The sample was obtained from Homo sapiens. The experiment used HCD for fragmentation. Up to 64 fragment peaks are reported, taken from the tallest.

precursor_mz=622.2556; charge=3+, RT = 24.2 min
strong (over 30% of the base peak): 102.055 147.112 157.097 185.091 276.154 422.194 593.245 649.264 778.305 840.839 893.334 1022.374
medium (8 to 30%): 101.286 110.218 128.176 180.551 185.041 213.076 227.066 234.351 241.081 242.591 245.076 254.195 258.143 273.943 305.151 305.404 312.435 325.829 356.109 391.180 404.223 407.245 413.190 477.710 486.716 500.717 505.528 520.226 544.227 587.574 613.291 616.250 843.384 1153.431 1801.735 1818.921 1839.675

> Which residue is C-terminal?
The residue is lysine (K).

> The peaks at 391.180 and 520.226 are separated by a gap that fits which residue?
Spacing 129.046 -> glutamate (E), residue mass 129.043.

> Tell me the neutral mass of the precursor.
1863.745 Da. Working: subtract the proton mass 1.00728 from the m/z, then multiply by 3.

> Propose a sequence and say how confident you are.
- SPGKQDTEEDEEEDEK (very high, 99%)

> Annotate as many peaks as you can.
mz,ion
147.11,y1
276.15,y2
391.18,y3
520.23,y4
649.26,y5
778.31,y6
893.33,y7
1022.37,y8
840.84,y14^2
593.25,y15^3
185.09,b2
613.29,b6
843.38,b8
422.19,b8^2
486.72,b9^2
544.23,b10^2
258.14,y2-H2O
413.19,b8-H2O^2
477.71,b9-H2O^2
157.10,a2
616.25,precursor-H2O^3
227.07,internal ED-H2O
245.08,internal ED
102.06,immonium E